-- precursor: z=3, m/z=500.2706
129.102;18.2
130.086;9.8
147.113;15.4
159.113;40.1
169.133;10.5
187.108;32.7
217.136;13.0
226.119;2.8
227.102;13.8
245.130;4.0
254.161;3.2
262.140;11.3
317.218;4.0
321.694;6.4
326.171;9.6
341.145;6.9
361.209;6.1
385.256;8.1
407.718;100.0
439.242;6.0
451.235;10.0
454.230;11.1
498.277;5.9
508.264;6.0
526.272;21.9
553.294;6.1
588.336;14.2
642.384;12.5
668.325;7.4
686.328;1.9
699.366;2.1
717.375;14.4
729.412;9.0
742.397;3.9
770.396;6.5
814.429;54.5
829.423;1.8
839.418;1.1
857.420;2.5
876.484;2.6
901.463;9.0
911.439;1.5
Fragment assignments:
147.11: y1 +K
317.22: y3 +VA
159.11: y3(2+)
642.38: y6 +PEV
321.69: y6(2+)
729.41: y7 +S
876.48: y8 +F
254.16: b2 +RP
439.24: b4 +GQ
526.27: b5 +S
770.40: b7 +PF
857.42: b8 +S
129.10: y1-H2O
130.09: y1-NH3
508.26: b5-H2O
839.42: b8-H2O
498.28: a5
742.40: a7
326.17: internal PEV
Call: RPGQSPFSPEVVAK
Conf.: 99%
Close rivals: none
Backbone bonds with an ion: 8 of 13
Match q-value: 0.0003
Measured neutral mass: 1497.790 Da
Residues whose order the peaks leave open: R1-P2, G3-Q4, P9-V11, V12-A13
Likely interfering peptide: VSPENLVDK (2+, m/z 500.77): b2 187.11, y2 262.14, y3 361.21, y5 588.34, y6 717.38, y7 814.43, y8 901.46

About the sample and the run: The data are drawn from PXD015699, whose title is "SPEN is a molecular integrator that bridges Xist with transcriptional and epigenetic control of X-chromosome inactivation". The specimen is from Mus musculus. Sample details: material: nuclear extract; extract: GFP-trap immunoprecipitate. enzyme=trypsin. Tandem mass spectra were obtained on Q Exactive HF-X by means of HCD fragmentation.